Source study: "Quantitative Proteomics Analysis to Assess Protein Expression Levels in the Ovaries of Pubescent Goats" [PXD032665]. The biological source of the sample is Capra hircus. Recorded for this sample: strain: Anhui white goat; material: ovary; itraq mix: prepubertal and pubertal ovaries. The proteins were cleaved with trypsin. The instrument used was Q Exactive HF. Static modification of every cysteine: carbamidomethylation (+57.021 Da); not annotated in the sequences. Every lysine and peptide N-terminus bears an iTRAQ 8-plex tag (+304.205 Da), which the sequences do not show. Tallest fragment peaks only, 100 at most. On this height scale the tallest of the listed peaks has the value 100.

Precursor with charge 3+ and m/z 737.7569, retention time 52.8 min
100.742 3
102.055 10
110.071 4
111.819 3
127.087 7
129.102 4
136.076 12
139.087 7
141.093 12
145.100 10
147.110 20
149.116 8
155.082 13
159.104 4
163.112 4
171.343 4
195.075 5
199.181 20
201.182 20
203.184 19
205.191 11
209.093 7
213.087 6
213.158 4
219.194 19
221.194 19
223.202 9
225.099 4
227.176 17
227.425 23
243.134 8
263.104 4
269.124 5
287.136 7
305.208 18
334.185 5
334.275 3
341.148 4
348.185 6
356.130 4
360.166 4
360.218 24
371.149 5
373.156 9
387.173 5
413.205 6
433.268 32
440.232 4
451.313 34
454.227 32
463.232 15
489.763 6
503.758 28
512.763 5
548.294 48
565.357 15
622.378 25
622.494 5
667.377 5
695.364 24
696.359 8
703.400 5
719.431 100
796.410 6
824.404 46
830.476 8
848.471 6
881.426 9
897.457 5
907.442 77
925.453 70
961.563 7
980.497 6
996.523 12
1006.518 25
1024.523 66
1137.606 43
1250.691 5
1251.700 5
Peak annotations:
451.313,y1
565.357,y2
622.378,y3
719.431,y4
360.218,y4^2
848.471,y5
961.563,y6
433.268,b1
548.294,b2
695.364,b3
824.404,b4
925.453,b5
1024.523,b6
1137.606,b7
1250.691,b8
907.442,b5-18
1006.518,b6-18
796.410,a4
897.457,a5
996.523,a6
127.087,int(PG-28)
155.082,int(PG)
199.181,int(LL-28)
213.158,int(VL)
227.176,int(LL)
243.134,int(LE)
269.124,int(PGN)
102.055,immonium E
305.208,cleaved tag
1251.700,b8 iso1
Rank 1: QDFETVLLLEPGNK [highly likely]
Precursor neutral mass: 2210.249 Da
Stretches of unproven order: none